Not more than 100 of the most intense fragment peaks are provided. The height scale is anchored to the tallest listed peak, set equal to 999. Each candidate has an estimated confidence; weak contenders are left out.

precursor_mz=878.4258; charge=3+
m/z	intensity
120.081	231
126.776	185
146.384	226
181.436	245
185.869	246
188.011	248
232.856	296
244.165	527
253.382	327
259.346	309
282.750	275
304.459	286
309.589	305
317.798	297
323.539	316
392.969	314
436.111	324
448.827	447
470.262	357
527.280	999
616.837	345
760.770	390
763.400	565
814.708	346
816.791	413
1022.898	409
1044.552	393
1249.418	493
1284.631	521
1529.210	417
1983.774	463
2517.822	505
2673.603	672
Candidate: IDTFWMSEAGIVDTFFFVGPEPK (prob. 60%)
Peak annotations:
- 120.081: imm F
- 244.165: y2
- 470.262: y4
- 527.280: y5

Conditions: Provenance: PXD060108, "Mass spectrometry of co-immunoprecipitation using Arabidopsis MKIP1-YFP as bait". Organism(s): Arabidopsis thaliana. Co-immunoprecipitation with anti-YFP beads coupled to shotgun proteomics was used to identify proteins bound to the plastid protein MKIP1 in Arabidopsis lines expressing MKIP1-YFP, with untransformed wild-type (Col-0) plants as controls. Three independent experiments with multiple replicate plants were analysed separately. Experimental condition: strain: Col-0; extract: anti-YFP co-immunoprecipitate. The protease here was trypsin. Instrument used: Q Exactive. These are deconvoluted peaks, so an ion of higher charge, the precursor included, can appear at its 1+ m/z.